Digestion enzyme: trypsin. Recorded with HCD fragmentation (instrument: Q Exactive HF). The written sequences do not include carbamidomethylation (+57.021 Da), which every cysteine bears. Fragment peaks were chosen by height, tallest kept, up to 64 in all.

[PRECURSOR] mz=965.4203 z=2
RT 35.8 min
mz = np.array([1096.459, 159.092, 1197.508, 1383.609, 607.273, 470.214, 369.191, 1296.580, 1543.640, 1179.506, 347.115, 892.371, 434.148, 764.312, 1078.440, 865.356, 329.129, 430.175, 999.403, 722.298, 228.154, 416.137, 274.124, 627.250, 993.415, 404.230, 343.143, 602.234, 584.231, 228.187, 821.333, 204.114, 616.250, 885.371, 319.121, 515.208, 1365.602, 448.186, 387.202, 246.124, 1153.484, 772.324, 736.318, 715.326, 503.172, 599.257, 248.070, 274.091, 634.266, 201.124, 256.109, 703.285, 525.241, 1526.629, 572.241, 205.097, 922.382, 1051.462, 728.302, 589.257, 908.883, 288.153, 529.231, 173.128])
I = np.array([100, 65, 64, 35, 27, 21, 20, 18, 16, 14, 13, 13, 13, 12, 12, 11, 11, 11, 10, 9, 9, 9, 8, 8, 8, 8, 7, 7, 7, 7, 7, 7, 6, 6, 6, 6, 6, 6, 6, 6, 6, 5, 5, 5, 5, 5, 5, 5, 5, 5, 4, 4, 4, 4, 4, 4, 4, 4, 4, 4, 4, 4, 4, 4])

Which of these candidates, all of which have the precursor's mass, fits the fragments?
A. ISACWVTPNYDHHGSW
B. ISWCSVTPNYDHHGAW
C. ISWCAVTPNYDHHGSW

Selected: B, ISWCSVTPNYDHHGAW. b and y ions matched: 4 for A, 18 for B and 8 for C.

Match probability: 99%
Annotation: y9 = 1096.459, imm(W) = 159.092, y10 = 1197.508, y12 = 1383.609, y5 = 607.273, y4 = 470.214, b3-H2O = 369.191, y11 = 1296.580, y13 = 1543.640, y10-H2O = 1179.506, int. WC = 347.115, int. SWC = 434.148, int. PNYDHH = 764.312, y9-H2O = 1078.440, y14++ = 865.356, y8 = 999.403, y6 = 722.298, int. SWC-H2O = 416.137, int. PNYDH = 627.250, b5-H2O = 616.250, y7 = 885.371, int. WC-CO = 319.121, y12-H2O = 1365.602, int. CSVT = 448.186, b3 = 387.202, y13++ = 772.324, b6-H2O = 715.326, y10++ = 599.257, int. CS = 248.070, b5 = 634.266, b2 = 201.124, y13-NH3 = 1526.629, y1 = 205.097, y15++ = 908.883, int. SVT = 288.153, a2 = 173.128